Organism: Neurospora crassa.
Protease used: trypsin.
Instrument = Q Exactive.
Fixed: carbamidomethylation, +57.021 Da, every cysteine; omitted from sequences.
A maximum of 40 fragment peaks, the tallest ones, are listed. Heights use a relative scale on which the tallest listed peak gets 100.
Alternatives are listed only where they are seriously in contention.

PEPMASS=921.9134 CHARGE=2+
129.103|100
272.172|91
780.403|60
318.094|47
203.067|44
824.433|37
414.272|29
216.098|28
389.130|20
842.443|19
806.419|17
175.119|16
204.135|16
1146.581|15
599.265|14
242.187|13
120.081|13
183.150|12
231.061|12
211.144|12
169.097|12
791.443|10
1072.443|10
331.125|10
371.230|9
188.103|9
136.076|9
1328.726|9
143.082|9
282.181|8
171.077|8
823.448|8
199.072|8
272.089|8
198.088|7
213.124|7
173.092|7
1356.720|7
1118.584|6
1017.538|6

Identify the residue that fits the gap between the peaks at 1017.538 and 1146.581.
gap=129.043; residue=glutamate (E); residue mass=129.043

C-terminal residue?
Aspartate (D)

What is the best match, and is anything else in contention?
* LKETYRPEEPLADS[+79.9663]D	very strong

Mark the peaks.
b2: 242.187
b3: 371.230
b6: 791.443
b8: 1017.538
b9: 1146.581
b11: 1356.720
y2-H3PO4: 203.067
y3-H3PO4: 318.094
y4-H3PO4: 389.130
y6-H3PO4: 599.265
a9: 1118.584
a11: 1328.726
internal PLA: 282.181
imm Y: 136.076

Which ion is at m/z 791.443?
The peak at m/z 791.443 belongs to b6, i.e. the first 6 residues (LKETYR), charge 1+.

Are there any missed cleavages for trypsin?
1 altogether: after K2.